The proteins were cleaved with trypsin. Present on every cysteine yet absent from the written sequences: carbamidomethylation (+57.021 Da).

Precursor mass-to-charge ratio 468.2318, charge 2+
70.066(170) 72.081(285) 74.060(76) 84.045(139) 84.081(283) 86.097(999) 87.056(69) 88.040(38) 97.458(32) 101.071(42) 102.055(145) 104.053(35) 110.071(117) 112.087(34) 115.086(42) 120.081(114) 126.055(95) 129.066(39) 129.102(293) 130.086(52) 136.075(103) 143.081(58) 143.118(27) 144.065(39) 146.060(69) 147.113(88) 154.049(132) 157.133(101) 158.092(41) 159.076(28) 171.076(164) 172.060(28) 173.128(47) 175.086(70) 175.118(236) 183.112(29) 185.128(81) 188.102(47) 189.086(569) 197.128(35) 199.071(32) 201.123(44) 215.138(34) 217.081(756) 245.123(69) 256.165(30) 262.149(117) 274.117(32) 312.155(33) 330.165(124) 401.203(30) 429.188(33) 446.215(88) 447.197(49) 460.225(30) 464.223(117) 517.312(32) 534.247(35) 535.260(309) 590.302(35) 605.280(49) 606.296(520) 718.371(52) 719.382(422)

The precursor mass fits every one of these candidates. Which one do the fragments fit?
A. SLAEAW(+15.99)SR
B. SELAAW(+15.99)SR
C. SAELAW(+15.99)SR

B

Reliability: 0.90
Fragment annotation: 175.118: y1, 262.149: y2, 464.223: y3, 535.260: y4, 606.296: y5, 719.382: y6, 217.081: b2, 330.165: b3, 401.203: b4, 158.092: y1-NH3, 245.123: y2-NH3, 446.215: y3-H2O, 447.197: y3-NH3, 199.071: b2-H2O, 312.155: b3-H2O, 189.086: a2, 115.086: internal-AA-CO, 143.081: internal-AA, 157.133: internal-LA-CO, 185.128: internal-LA, 256.165: internal-LAA, 274.117: internal-AW(+15.99), 84.045: imm. E-H2O, 86.097: imm. L/I, 102.055: imm. E, 112.087: imm. R-NH3